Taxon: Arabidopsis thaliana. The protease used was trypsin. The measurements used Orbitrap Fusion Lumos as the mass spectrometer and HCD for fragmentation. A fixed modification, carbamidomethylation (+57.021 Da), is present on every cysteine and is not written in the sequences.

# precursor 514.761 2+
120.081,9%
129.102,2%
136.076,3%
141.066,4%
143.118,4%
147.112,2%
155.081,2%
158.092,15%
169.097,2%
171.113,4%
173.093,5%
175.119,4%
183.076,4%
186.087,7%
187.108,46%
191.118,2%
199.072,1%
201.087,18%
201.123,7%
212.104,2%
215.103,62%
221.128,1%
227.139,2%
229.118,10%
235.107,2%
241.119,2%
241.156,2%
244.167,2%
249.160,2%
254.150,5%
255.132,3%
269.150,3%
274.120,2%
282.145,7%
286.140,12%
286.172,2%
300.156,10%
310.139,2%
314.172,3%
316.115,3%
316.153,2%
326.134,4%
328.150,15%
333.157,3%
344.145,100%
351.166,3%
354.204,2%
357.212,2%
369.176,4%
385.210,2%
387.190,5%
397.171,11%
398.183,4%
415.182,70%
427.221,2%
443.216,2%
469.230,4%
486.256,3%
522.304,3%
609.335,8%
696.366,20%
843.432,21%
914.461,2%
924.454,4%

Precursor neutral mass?
1027.507 Da, which is the difference m/z − 1.00728 multiplied by 2.

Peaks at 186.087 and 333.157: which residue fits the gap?
A difference of 147.070 is observed; it matches phenylalanine (F), residue mass 147.068.

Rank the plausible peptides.
1) NAFSSAYIR 0.99

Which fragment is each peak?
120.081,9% [imm F]
129.102,2% [?]
136.076,3% [imm Y]
141.066,4% [?]
143.118,4% [?]
147.112,2% [?]
155.081,2% [?]
158.092,15% [a(2)]
169.097,2% [?]
171.113,4% [?]
173.093,5% [?]
175.119,4% [y(1)]
183.076,4% [?]
186.087,7% [b(2)]
187.108,46% [?]
191.118,2% [?]
199.072,1% [?]
201.087,18% [?]
201.123,7% [?]
212.104,2% [?]
215.103,62% [?]
221.128,1% [?]
227.139,2% [?]
229.118,10% [?]
235.107,2% [?]
241.119,2% [?]
241.156,2% [?]
244.167,2% [?]
249.160,2% [?]
254.150,5% [?]
255.132,3% [?]
269.150,3% [?]
274.120,2% [?]
282.145,7% [?]
286.140,12% [?]
286.172,2% [?]
300.156,10% [?]
310.139,2% [?]
314.172,3% [?]
316.115,3% [?]
316.153,2% [?]
326.134,4% [?]
328.150,15% [?]
333.157,3% [b(3)]
344.145,100% [?]
351.166,3% [?]
354.204,2% [?]
357.212,2% [?]
369.176,4% [?]
385.210,2% [?]
387.190,5% [?]
397.171,11% [?]
398.183,4% [?]
415.182,70% [?]
427.221,2% [?]
443.216,2% [?]
469.230,4% [?]
486.256,3% [?]
522.304,3% [y(4)]
609.335,8% [y(5)]
696.366,20% [y(6)]
843.432,21% [y(7)]
914.461,2% [y(8)]
924.454,4% [?]

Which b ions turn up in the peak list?
b2 and b3.

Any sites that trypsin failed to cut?
There are none.